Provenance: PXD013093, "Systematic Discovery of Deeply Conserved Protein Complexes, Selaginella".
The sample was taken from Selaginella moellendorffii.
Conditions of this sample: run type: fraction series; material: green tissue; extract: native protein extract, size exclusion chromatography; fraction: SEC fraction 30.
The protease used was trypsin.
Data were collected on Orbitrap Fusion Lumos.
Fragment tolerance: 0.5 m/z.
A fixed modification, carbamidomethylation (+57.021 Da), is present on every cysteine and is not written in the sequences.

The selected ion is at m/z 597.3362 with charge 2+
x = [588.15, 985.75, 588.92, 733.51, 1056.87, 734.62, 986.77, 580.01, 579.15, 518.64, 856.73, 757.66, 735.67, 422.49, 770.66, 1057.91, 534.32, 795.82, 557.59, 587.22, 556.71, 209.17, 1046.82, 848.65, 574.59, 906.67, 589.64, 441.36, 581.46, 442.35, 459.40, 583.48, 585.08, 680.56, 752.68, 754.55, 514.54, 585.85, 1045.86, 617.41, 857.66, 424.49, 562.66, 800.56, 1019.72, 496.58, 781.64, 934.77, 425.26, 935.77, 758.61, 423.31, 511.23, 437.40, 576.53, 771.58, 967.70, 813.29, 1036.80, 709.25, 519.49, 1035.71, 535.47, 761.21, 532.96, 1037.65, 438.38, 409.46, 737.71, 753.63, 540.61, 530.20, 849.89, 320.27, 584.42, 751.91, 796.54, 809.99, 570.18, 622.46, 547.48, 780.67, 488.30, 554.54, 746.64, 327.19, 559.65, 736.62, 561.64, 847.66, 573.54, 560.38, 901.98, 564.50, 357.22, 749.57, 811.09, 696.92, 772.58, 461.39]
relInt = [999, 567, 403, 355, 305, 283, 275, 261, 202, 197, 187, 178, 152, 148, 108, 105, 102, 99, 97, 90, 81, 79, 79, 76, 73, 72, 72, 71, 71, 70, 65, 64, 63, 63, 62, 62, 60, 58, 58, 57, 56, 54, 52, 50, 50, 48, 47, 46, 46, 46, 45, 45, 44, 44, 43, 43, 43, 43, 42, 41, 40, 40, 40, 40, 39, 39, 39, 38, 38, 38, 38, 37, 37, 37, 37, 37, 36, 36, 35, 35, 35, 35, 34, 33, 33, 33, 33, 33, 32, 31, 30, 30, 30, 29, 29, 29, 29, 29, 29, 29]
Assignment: HAEVNELILR (near certain, 99%)
Modifications: none
Theoretical neutral mass: 1192.6564 Da
Backbone bonds with an ion: 7 of 9
Precursor neutral mass: 1192.658 Da
Residues whose order the peaks leave open: N5-E6
Peak identities:
mz,ion
320.27,b3-H2O
409.46,a4
437.40,b4
514.54,y4
534.32,b5-NH3
535.47,b5-NH3 isotope
588.15,prec-H2O^2
680.56,b6
757.66,y6
758.61,y6 isotope
856.73,y7
857.66,y7 isotope
906.67,b8
967.70,y8-H2O
985.75,y8
986.77,y8 isotope
1019.72,b9
1056.87,y9
1057.91,y9 isotope